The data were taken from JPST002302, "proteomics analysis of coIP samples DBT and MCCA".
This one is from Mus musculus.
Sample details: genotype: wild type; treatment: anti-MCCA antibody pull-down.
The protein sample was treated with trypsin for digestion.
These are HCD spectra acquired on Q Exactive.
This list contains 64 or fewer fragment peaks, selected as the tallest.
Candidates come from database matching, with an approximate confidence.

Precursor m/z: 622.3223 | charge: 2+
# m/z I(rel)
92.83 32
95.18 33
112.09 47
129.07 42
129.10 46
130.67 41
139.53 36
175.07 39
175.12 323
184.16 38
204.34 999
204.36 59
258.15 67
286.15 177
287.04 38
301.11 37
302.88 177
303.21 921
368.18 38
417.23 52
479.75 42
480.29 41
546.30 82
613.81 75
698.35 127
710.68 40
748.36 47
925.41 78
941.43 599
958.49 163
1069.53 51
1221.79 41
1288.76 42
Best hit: (ac)-SRPLSDQDKR
Assignment confidence: 99%
Elemental formula: C50H86N18O19
Error: -1.3 ppm
Intensity explained: 58%
Backbone bonds with an ion: 5 of 9
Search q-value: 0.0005
Residues the ladder does not order: S1-R2, P3-L4, S5-D6, Q7-D8
Peaks accounted for: {"imm(R-NH3)": 112.09, "y(1)": 175.12, "a(2)": 258.15, "b(2)": 286.15, "y(2)": 303.21, "y(8)^2": 479.75, "y(4)": 546.30, "p-NH3^2": 613.81, "b(6)": 698.35, "y(6)": 748.36, "b(8)": 941.43, "y(8)": 958.49, "b(9)": 1069.53}